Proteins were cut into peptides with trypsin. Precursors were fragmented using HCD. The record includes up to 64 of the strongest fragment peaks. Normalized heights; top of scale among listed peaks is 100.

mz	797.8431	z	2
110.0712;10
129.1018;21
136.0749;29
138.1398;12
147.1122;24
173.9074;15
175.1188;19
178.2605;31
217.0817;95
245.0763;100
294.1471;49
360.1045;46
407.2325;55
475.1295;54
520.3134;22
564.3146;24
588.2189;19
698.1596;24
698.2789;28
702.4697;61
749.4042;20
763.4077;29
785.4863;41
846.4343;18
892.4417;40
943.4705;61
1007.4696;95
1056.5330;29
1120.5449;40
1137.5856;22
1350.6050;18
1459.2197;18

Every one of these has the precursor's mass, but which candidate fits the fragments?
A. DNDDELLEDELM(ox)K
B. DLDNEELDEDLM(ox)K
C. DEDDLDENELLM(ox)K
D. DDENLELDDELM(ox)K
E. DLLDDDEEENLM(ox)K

Chosen: C (DEDDLDENELLM(ox)K).

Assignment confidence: 99%
Peak assignments: 147.1122 y1, 294.1471 y2, 407.2325 y3, 520.3134 y4, 763.4077 y6, 892.4417 y7, 1007.4696 y8, 1120.5449 y9, 1350.6050 y11, 245.0763 b2, 360.1045 b3, 475.1295 b4, 588.2189 b5, 129.1018 y1-18, 943.4705 y8-64, 217.0817 a2